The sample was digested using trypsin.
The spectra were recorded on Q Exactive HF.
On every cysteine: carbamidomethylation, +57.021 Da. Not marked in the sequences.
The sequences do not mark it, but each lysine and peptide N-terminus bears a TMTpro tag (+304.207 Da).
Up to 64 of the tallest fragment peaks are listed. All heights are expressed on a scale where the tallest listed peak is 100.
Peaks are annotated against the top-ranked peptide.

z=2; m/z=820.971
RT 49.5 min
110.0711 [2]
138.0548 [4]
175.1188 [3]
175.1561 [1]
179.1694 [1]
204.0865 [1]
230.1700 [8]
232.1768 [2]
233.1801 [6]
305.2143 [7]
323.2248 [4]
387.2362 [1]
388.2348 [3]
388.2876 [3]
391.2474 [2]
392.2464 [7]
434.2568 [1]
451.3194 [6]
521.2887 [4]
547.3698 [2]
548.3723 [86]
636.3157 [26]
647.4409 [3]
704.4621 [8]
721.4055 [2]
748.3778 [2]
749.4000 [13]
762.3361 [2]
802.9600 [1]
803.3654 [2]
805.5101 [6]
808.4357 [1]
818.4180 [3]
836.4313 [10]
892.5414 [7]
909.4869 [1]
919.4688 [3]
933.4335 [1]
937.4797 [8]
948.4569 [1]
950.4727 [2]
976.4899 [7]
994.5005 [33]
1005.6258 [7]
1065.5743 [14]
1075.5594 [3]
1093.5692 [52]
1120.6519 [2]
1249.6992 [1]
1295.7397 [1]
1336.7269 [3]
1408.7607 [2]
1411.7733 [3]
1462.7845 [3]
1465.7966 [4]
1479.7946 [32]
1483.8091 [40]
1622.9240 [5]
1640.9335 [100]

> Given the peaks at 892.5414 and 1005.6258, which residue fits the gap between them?
The interval measures 113.0844 and matches leucine or isoleucine (L/I), residue mass 113.0841.

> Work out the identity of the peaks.
mz,ion
305.21,tag ion
392.25,b1
451.32,y1
521.29,b2
548.37,y2
636.32,b3
647.44,y3
704.46,y4
721.41,a4
749.40,b4
805.51,y5
808.44,a5
818.42,b5-18
836.43,b5
892.54,y6
909.49,a6
919.47,b6-18
937.48,b6
976.49,b7-18
994.50,b7
1005.63,y7
1065.57,a8
1075.56,b8-18
1093.57,b8
1120.65,y8
1249.70,y9
1640.93,p

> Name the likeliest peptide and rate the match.
SEDLSTGVPK
ID confidence: firm

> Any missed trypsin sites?
The peptide contains none.

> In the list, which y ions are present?
y1, y2, y3, y4, y5, y6, y7, y8 and y9.

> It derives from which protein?
Ras/Rap GTPase-activating protein SynGAP (Syngap1, Q9QUH6), residues 985 to 994.